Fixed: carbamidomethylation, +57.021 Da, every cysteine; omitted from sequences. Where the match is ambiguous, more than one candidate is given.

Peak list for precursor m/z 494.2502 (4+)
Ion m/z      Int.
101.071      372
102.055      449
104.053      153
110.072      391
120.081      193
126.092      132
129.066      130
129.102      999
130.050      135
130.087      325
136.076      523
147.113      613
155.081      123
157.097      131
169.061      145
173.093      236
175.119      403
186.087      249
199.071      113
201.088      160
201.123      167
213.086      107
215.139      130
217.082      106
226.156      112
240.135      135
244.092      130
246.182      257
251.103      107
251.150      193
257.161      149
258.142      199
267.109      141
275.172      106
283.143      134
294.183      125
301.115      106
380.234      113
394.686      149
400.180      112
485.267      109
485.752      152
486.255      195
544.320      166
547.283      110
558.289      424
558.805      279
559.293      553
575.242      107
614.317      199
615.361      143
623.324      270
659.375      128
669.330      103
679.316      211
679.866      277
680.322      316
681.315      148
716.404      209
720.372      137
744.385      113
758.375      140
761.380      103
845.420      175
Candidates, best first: {"VGQDSELENQDKKQEVK": "99%"}
Monoisotopic mass: 1972.9702 Da | Explained intensity: 39% | Backbone bonds with an ion: 10 of 16 | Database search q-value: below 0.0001 | Organism: Homo sapiens | Neutral mass: 1972.972 Da | Order taken from the database: V1-G2, N9-D11, K12-E15
Assignments: y1 (147.11); y2 (246.18); y6 2+ (380.23); y9 2+ (558.81); y10 2+ (623.32); y11 2+ (679.87); y12 2+ (744.39); y14 2+ (845.42); b2 (157.10); b4 (400.18); y1-NH3 (130.09); y4-H2O (485.27); y4-NH3 (486.26); y10-H2O 2+ (614.32); a2 (129.10); a3 (257.16); int GQD (301.12); imm. Q (101.07); imm. E (102.06)

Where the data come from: Sample from Homo sapiens. Conditions of this sample: material: brain tissue; clinical group: idiopathic Parkinson's disease. Protein cleavage by trypsin. Instrument used: Q Exactive HF. Fragmentation used: HCD.